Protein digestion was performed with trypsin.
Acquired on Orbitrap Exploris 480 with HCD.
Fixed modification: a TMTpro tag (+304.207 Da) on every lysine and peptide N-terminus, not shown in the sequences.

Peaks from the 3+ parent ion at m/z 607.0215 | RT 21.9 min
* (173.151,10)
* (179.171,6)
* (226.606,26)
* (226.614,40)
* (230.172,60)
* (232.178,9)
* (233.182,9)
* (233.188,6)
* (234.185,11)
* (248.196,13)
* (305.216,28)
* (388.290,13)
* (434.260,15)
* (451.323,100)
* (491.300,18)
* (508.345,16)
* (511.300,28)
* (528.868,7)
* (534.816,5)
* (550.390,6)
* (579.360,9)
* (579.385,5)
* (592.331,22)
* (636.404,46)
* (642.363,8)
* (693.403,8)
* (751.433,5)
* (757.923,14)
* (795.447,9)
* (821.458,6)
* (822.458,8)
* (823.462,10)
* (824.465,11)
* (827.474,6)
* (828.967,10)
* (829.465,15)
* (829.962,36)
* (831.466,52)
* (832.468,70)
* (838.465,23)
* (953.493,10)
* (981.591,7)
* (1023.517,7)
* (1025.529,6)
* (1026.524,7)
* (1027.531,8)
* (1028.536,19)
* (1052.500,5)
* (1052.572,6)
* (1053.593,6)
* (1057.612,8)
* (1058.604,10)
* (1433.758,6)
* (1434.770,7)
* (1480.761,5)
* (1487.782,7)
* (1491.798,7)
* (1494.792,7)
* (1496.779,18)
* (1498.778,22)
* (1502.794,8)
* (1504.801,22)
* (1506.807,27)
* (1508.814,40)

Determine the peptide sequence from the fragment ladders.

Precursor m/z 607.0215, charge 3+, neutral mass 1818.043 Da.

y series, read from the C-terminus, beginning at water plus a proton (19.018):
y1 451.323: +432.305 = K(+304.21)
y2 508.345: +57.022 = G
y3 579.385: +71.040 = A
y4 636.404: +57.019 = G
y5 751.433: +115.029 = D
y6 838.465: +87.032 = S
y7 953.493: +115.028 = D
The gap from the last y ion to the whole peptide (MH+) is 865.56, which corresponds to a gap that may be E + K(+304.21), after taking off the terminal +304.21 (this step gives no order)

b fragments, read from the N-terminus, starting with one proton (1.007):
b1 434.260: +433.253 = E with the terminal +304.21
b3 981.591: +547.331 = a gap that may be D + K(+304.21) (this step gives no order)

From b 434.260, y 953.493 and the neutral mass: 432.30 = K(+304.21)

The matched peptide reads EKDSDGAGK and has a calculated mass of 1818.030 Da.

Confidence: very strong
Peak identities: 451.32 [y1] | 636.40 [y4] | 305.22 [intact tag] | 838.47 [y6] | 592.33 [b5++] | 491.30 [b3++] | 508.35 [y2] | 434.26 [b1] | 953.49 [y7] | 693.40 [y8++] | 981.59 [b3] | 579.39 [y3] | 751.43 [y5] | 534.82 [b4++]